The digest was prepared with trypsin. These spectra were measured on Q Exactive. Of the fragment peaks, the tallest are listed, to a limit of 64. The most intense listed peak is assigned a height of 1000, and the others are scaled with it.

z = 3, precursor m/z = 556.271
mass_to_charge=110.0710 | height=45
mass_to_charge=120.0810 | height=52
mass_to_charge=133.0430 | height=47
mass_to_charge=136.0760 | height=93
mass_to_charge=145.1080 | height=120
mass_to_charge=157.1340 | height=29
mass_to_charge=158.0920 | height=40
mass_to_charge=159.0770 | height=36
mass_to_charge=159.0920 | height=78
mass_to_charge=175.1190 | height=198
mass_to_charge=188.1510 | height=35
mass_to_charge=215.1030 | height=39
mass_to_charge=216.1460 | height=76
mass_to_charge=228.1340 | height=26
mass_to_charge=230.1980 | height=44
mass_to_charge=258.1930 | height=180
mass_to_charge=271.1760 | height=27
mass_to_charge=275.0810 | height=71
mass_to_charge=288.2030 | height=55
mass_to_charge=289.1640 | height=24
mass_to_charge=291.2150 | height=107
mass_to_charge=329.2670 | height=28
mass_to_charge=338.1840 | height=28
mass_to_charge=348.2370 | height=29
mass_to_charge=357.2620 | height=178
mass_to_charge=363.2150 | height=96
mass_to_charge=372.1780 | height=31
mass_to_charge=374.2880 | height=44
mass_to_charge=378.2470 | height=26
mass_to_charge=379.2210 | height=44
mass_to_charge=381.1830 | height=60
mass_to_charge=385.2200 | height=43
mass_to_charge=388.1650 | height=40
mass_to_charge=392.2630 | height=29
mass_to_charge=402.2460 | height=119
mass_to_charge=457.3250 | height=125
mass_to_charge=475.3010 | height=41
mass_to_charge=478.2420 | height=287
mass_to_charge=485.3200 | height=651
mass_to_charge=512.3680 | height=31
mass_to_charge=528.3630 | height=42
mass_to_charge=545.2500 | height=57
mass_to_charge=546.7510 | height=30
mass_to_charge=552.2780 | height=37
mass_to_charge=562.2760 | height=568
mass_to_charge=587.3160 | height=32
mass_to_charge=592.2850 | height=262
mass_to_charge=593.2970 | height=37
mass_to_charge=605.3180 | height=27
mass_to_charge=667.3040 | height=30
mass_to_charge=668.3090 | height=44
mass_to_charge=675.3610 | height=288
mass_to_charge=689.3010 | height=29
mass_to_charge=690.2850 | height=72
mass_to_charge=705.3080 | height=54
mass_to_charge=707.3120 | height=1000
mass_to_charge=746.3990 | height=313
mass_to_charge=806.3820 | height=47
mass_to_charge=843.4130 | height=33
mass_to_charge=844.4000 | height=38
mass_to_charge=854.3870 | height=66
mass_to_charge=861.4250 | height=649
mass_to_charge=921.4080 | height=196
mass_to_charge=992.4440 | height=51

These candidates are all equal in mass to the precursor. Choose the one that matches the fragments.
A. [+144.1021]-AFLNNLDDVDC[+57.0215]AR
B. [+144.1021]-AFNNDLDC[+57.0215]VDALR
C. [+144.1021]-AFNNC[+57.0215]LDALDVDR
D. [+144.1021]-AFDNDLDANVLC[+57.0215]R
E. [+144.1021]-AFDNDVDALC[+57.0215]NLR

Choice E, [+144.1021]-AFDNDVDALC[+57.0215]NLR. In terms of matched b and y ions, the counts are 3 for A, 4 for B, 3 for C, 6 for D and 16 for E.

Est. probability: 0.99
Assignments: 707.3120 = b5; 861.4250 = y7; 562.2760 = y4; 746.3990 = y6; 675.3610 = y5; 478.2420 = b3; 592.2850 = b4; 175.1190 = y1; 921.4080 = b7; 145.1080 = tag ion; 402.2460 = y3; 363.2150 = b2; 216.1460 = b1; 690.2850 = b5-NH3; 275.0810 = int C[+57.0215]N; 545.2500 = y4-NH3; 288.2030 = y2; 120.0810 = imm F; 992.4440 = b8; 133.0430 = imm C(cam); 806.3820 = b6; 385.2200 = y3-NH3; 388.1650 = int LC[+57.0215]N; 158.0920 = y1-NH3; 215.1030 = int DV; 844.4000 = y7-NH3; 188.1510 = a1; 843.4130 = y7-H2O; 689.3010 = b5-H2O; 338.1840 = y5 2+; 271.1760 = y2-NH3; 228.1340 = int NL